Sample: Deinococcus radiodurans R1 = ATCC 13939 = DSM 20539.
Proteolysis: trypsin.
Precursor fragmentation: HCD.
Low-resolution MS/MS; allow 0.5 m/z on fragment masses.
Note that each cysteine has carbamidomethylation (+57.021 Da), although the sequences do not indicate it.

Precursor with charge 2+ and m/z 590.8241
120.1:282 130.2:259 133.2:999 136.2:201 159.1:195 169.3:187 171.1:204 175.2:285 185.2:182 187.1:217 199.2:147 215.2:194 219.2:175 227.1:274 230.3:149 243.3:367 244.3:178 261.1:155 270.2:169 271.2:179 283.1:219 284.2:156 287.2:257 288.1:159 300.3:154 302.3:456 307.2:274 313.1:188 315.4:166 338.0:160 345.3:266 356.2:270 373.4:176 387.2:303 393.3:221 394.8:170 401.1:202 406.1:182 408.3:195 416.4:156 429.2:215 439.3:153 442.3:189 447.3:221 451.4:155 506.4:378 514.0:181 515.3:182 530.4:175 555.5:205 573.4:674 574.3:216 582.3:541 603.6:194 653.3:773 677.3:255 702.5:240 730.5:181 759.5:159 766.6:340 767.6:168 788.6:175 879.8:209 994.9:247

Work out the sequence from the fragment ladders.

In neutral form, the 2+ precursor at m/z 590.8241 has a mass of 1179.634 Da.

y series, reading in from the C-terminus, initial value water plus a proton (19.018):
y1 175.2: +156.2 = R
y3 393.3: +218.1 = tentatively A + F, or A + M(+15.99), or M + S, order unknown
y4 506.4: +113.1 = L/I
y5 653.3: +146.9 = F
y6 766.6: +113.3 = L/I
Last y ion to MH+: 414.0 = a stretch that the mass alone does not identify

Beginning at a proton (1.007), read the b ions from the N-terminus:
b? 187.1: +186.1 = tentatively W, or A + D, or E + G, or S + V, order unknown
b? 302.3: +115.2 = D
b? 788.6: +486.3 = a stretch that the mass alone does not identify
Gap from the last b ion to MH+ - H2O: 374.0 = a stretch that the mass alone does not identify

Across the two ladders, b 302.3 to the complement of y 766.6: 112.7 = L/I

What the steps support is [186.1 Da]DLLFL[218.1 Da]R; they leave the rest open. I and L are not distinguished.

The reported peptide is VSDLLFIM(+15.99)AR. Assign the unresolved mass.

VS weighs 186.100, for the gap of 186.1.
M(+15.99)A weighs 218.073, for the gap of 218.1.
Total: 1179.632 Da calculated, 1179.634 Da from the precursor.

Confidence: 99%
Peak annotations:
* 120.1 = Imm-F
* 159.1 = a2
* 169.3 = b2-H2O
* 175.2 = y1
* 187.1 = b2
* 302.3 = b3
* 387.2 = a4
* 393.3 = y3
* 506.4 = y4
* 582.3 = precursor-H2O++
* 653.3 = y5
* 766.6 = y6
* 767.6 = y6 M+1
* 788.6 = b7